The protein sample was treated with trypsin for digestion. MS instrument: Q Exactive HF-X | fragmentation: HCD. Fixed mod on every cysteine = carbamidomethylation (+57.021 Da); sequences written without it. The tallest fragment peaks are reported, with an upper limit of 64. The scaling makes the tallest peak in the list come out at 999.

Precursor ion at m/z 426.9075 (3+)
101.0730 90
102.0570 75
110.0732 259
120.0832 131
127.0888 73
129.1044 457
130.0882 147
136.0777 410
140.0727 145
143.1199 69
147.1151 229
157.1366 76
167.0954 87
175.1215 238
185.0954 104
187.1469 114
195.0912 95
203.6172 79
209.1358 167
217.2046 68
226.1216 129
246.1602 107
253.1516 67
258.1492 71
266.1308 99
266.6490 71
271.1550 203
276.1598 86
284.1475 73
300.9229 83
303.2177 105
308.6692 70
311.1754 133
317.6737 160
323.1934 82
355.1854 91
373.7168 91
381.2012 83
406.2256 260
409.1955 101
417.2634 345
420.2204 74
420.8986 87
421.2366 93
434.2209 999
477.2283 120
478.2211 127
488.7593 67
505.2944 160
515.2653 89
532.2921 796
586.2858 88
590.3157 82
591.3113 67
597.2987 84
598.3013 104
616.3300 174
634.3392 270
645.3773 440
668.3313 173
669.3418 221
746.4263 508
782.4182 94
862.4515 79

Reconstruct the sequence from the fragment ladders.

For the precursor at m/z 426.9075 in charge state 3+, the neutral mass is 1277.701 Da.

Series: y; read from: C-terminus; start: water plus a proton (19.018):
y1 175.1215: +156.1037 = R
y2 303.2177: +128.0962 = K
y3 417.2634: +114.0457 = N
y4 532.2921: +115.0287 = D
y5 645.3773: +113.0852 = L/I
y6 746.4263: +101.0490 = T
MH+ - last y ion: 532.28 = an unread stretch

b series | from N-terminus | start H+ (1.007):
b2 271.1550: +270.1477 = possibly N + R
b3 434.2209: +163.0659 = Y
b5 634.3392: +200.1183 = possibly L/I + S, or T + V
b7 862.4515: +228.1123 = possibly D + L/I, or E + V, or M + P
Last b ion to MH+ minus water: 398.25 = an unread stretch

Given the precursor mass, the b ion at 434.2209 and the y ion at 746.4263 break bonds that are 99.07 apart: V

Reading, N- to C-terminus: {270.1477}YVTLDNKR (unresolved stretches are given as masses). Each L may be isoleucine.

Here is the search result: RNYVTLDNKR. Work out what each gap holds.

270.1477 = RN (calculated 270.144)
The peptide's calculated mass is 1277.684 Da.

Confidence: 99%
Ions assigned:
136.0777 Imm-Y
175.1215 y1
209.1358 y3++
266.6490 y4++
271.1550 b2
303.2177 y2
308.6692 b5-H2O++
317.6737 b5++
323.1934 y5++
373.7168 y6++
406.2256 a3
417.2634 y3
421.2366 precursor-NH3+++
434.2209 b3
515.2653 y4-NH3
532.2921 y4
616.3300 b5-H2O
634.3392 b5
645.3773 y5
746.4263 y6
862.4515 b7